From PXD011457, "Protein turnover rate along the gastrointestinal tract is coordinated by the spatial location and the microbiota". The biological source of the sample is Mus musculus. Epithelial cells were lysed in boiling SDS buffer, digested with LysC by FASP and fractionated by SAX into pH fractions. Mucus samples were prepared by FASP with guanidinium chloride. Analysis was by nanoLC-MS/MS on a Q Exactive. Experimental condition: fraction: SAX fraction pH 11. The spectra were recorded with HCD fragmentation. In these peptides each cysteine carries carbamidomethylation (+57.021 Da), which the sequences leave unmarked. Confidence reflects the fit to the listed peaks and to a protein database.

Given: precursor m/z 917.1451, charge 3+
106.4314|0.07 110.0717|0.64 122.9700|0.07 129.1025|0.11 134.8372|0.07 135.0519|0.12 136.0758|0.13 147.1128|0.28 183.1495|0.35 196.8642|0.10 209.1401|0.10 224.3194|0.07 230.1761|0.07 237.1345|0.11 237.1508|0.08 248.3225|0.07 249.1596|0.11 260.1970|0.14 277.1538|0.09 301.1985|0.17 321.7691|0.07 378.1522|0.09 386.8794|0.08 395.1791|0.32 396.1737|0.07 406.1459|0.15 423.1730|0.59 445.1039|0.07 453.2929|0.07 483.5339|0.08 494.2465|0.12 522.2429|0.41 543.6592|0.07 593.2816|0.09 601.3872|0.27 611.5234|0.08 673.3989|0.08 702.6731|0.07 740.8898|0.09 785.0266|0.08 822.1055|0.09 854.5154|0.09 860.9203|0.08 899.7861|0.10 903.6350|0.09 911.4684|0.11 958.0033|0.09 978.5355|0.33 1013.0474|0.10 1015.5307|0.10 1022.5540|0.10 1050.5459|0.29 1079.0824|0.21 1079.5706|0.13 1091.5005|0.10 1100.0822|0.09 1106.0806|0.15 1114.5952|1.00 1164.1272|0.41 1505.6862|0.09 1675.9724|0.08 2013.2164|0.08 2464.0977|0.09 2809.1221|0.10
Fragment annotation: H immonium 110.0717 | y1-H2O 129.1025 | y1 147.1128 | int(HV-CO) 209.1401 | int(HV) 237.1345 | y5++ 301.1985 | a4 395.1791 | b4-NH3 406.1459 | b4 423.1730 | a5 494.2465 | b5 522.2429 | b6 593.2816 | y5 601.3872 | y23+++ 822.1055 | precursor-NH3+++ 911.4684 | y18++ 978.5355 | y19-H2O++ 1013.0474 | y20++ 1079.0824 | y21-NH3++ 1106.0806 | y21++ 1114.5952 | y22++ 1164.1272
Suggested sequence: NGNHVANSPVSIMVVQSEIGDARRAK
Reliability: 60%
Runners-up: none
Observed mass: 2748.413 Da